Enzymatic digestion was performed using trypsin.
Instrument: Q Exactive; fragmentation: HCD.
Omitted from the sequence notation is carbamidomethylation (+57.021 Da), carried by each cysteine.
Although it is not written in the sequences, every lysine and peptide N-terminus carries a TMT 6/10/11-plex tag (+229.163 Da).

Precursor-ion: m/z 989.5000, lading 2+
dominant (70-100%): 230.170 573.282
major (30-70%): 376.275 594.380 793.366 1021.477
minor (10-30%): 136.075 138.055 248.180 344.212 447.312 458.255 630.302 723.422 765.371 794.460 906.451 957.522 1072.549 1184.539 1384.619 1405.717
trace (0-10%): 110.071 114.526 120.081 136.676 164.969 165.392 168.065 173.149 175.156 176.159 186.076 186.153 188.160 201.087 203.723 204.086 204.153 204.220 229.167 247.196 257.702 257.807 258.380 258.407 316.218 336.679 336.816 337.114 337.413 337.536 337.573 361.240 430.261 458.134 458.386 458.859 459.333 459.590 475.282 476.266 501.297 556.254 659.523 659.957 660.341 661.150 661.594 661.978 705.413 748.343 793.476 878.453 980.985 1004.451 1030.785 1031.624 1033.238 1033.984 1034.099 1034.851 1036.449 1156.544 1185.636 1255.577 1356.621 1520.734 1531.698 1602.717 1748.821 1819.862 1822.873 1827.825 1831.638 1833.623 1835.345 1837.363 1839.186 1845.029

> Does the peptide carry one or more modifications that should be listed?
No.

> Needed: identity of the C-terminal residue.
K = lysine.

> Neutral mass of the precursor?
1976.985 Da, calculated as (m/z − 1.00728) × 2.

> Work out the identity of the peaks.
y1 +K at 376.275, y2 +A at 447.312, y3 +F at 594.380, y4 +E at 723.422, y5 +A at 794.460, y6 +Y at 957.522, y7 +D at 1072.549, y8 +I at 1185.636, y10 +GY at 1405.717, y11 +D at 1520.734, b1 +N at 344.212, b2 +N at 458.255, b3 +D at 573.282, b4 +G at 630.302, b5 +Y at 793.366, b6 +I at 906.451, b7 +D at 1021.477, b8 +Y at 1184.539, b9 +A at 1255.577, b10 +E at 1384.619, b11 +F at 1531.698, b12 +A at 1602.717, y4-H2O at 705.413, b3-NH3 at 556.254, b7-NH3 at 1004.451, a1 at 316.218, a2 at 430.261, a5 at 765.371, a6 at 878.453, a8 at 1156.544, a10 at 1356.621, p-NH3++ at 980.985, int(AE) at 201.087, Imm-F at 120.081, Imm-Y at 136.075, intact tag at 230.170

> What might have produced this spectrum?
  NNDGYIDYAEFAK (confident, 99%)

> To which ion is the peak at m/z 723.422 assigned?
It is y4 at m/z 723.422: the last 4 residues (EFAK), charge 1+.